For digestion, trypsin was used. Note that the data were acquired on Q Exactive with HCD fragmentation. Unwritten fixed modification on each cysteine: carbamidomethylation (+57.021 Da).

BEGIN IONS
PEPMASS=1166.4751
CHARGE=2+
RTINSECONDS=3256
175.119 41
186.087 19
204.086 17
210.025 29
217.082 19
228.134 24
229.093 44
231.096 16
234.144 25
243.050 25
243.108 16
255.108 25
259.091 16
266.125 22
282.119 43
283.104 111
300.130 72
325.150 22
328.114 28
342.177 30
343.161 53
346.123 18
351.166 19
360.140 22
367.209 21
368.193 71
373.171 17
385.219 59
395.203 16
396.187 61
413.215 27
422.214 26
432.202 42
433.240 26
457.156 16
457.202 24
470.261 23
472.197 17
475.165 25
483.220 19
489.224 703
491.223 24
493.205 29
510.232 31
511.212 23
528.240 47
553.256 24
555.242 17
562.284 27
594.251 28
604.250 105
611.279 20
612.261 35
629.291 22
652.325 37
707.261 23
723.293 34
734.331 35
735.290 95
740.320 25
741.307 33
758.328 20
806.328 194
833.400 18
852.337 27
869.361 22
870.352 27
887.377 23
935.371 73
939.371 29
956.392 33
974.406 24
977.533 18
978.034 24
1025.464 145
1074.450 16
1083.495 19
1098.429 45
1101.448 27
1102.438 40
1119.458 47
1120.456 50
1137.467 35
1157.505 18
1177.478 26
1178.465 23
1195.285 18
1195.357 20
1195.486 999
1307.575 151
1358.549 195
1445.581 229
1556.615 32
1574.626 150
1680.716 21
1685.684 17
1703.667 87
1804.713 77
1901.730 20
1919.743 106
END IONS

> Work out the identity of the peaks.
y1 (175.119), b2 (186.087), DT internal (217.082), GGI internal (228.134), NGG internal (229.093), TE internal (231.096), b3 (243.108), EE internal (259.091), b4-H2O (282.119), b4-NH3 (283.104), b4 (300.130), DTE-H2O internal (328.114), NGGI internal (342.177), GGID internal (343.161), DTE internal (346.123), TEE internal (360.140), a5 (385.219), b5-H2O (395.203), b5-NH3 (396.187), b5 (413.215), y3 (432.202), y4-NH3 (472.197), DTEE internal (475.165), y4 (489.224), b6-H2O (510.232), b6-NH3 (511.212), b6 (528.240), y5 (604.250), b7-H2O (611.279), b7-NH3 (612.261), b7 (629.291), y12++ (723.293), y6 (735.290), b8-H2O (740.320), b8-NH3 (741.307), b8 (758.328), y7 (806.328), y14++ (852.337), b9-H2O (869.361), b9-NH3 (870.352), b9 (887.377), y8 (935.371), b10-H2O (956.392), b10 (974.406), y9 (1098.429), b11-H2O (1119.458), b11-H2O M+1 (1120.456), b11 (1137.467), y10-H2O (1177.478), y10-NH3 (1178.465), y10 (1195.486), y11 (1358.549), y12 (1445.581), y13-H2O (1556.615), y13 (1574.626), y14 (1703.667), y15 (1804.713), y16-H2O (1901.730), y16 (1919.743)

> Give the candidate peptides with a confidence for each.
ANGGIDTEESYPYEAMDGPCR, probability 98%

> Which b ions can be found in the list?
b2, b3, b4, b5, b6, b7, b8, b9, b10 and b11.

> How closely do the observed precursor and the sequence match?
Expected m/z 1166.4783; deviation -2.7 ppm.

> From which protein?
Cathepsin L (PLOB_00011558, A0ABN8QVF4), residues 554 to 574.